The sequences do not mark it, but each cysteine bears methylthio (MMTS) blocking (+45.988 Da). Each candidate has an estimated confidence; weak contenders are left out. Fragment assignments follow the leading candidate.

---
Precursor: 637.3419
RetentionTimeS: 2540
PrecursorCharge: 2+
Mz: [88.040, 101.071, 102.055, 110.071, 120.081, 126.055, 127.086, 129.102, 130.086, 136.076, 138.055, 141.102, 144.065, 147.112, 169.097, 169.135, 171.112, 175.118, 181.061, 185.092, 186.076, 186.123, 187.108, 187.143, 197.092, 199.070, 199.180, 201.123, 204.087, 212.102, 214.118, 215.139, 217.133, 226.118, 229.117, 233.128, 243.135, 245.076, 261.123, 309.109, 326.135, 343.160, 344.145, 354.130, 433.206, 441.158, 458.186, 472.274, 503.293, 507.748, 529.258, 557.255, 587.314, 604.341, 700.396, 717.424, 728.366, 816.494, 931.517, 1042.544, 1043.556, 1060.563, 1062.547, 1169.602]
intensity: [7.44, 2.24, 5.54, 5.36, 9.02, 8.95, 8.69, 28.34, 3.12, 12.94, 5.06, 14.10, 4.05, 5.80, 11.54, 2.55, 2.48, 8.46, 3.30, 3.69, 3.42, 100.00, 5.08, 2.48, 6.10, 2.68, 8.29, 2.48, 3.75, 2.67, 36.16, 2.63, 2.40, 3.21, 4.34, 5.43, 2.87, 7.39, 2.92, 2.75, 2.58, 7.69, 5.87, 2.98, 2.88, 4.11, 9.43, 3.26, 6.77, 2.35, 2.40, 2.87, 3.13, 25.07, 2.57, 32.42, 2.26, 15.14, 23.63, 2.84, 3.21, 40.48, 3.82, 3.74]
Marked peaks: {"175.12": "y1+ +R", "503.29": "y4+ +TNI", "604.34": "y5+ +T", "717.42": "y6+ +I", "816.49": "y7+ +V", "931.52": "y8+ +D", "1060.56": "y9+ +E", "214.12": "b2+ +NV", "343.16": "b3+ +E", "458.19": "b4+ +D", "557.26": "b5+ +V", "587.31": "y5-NH3+", "700.40": "y6-NH3+", "1042.54": "y9-H2O+", "197.09": "b2-NH3+", "326.14": "b3-NH3+", "441.16": "b4-NH3+", "186.12": "a2+", "529.26": "a5+", "187.14": "int. IT-CO", "201.12": "int. VE-CO", "215.14": "int. IT", "229.12": "int. VE", "245.08": "int. ED", "344.15": "int. VED", "88.04": "Imm-D", "102.06": "Imm-E", "1043.56": "y9-H2O+ isotope"}
Putative peptide: NVEDVITTNIR (confident, 99%)
Modified residues: none
Molecular formula: C53H92N16O20
Mass error: +1.5 ppm
Intensity explained: 65%
Bonds covered: 7 of 10
Protein match: Nidogen-2 (LOC103511096, A0A3Q0J1D5)
Protein positions: 1102-1112
Species: Diaphorina citri

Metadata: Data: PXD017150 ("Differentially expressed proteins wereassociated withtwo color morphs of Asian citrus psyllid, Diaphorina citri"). Species of origin: Diaphorina citri. The digesting enzyme was trypsin. Data acquired on Q Exactive.